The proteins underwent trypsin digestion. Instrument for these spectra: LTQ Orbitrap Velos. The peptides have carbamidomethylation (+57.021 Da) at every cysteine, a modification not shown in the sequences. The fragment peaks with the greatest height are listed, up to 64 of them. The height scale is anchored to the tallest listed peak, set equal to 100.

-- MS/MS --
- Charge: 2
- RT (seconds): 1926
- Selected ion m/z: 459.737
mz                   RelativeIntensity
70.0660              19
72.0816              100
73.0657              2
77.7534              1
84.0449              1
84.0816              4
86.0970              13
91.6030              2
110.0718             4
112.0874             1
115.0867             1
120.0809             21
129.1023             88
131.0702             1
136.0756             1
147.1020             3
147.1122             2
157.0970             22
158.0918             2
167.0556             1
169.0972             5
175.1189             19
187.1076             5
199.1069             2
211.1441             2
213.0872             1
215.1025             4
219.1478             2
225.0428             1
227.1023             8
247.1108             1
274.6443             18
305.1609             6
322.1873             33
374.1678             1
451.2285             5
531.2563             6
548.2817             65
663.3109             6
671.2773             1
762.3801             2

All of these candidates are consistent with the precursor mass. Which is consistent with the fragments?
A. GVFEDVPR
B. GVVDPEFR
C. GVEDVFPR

Choice B (GVVDPEFR). Looking at matched b and y ions, we get 3 for A, 8 for B and 3 for C.

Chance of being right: 99%
Interpreted peaks:
70.0660 P immonium
72.0816 V immonium
84.0449 E-H2O immonium
112.0874 R-NH3 immonium
120.0809 F immonium
129.1023 a2
157.0970 b2
158.0918 y1-NH3
175.1189 y1
187.1076 int. VD-CO
199.1069 int. PE-CO
213.0872 int. DP
215.1025 int. VD
227.1023 int. PE
274.6443 y4(2+)
305.1609 y2-NH3
322.1873 y2
374.1678 int. PEF
451.2285 y3
531.2563 y4-NH3
548.2817 y4
663.3109 y5
762.3801 y6